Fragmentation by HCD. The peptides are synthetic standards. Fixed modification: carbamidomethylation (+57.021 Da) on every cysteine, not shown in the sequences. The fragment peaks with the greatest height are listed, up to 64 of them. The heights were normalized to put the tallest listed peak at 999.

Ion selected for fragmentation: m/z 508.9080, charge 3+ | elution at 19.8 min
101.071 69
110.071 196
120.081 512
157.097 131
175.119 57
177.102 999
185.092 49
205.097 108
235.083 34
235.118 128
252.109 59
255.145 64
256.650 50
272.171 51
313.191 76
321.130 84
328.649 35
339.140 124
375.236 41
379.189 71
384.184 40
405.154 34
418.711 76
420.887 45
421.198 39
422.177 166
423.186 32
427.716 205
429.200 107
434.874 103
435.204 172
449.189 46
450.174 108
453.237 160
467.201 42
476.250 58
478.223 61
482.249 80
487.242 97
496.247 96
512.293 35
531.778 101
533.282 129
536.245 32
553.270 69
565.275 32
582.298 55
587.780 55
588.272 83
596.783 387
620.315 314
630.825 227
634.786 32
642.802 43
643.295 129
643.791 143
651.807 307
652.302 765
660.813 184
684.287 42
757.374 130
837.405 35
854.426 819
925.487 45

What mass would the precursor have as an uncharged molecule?
It comes to 1523.702 Da, via (m/z − 1.00728) × 3.

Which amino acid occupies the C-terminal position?
That is arginine (R).

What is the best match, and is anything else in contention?
GFQSNHPHSGGFPR
P(correct): 99%

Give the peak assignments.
{"a2": 177.102, "y8": 854.426, "y12-NH3++": 652.302, "imm F": 120.081, "y11++": 596.783, "y6": 620.315, "y12-H2O++": 651.807, "y8++": 427.716, "imm H": 110.071, "y12++": 660.813, "y7": 757.374, "y5": 533.282, "internal-HP": 235.118, "internal-SNH": 339.140, "b2": 205.097, "y9-H2O++": 487.242, "y9++": 496.247, "internal-SNH-H2O": 321.130, "y11-NH3++": 588.272, "y8-H2O++": 418.711, "y7++": 379.189, "y10++": 553.270, "imm Q": 101.071, "y2-NH3": 255.145, "internal-NH": 252.109, "y1": 175.119, "y11-H2O++": 587.780, "y2": 272.171, "internal-QSNH": 467.201, "y8-NH3": 837.405}

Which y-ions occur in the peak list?
y1, y2, y5, y6, y7, y8, y9, y10, y11 and y12.

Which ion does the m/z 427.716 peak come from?
The signal at m/z 427.716 corresponds to y8++, namely the last 8 residues (PHSGGFPR), charge 2+.

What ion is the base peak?
The peak at m/z 177.102 is the ion a2, which here means the first 2 residues (GF), charge 1+, minus CO.

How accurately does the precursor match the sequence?
Against the calculated m/z of 508.9079, the error is +0.2 ppm.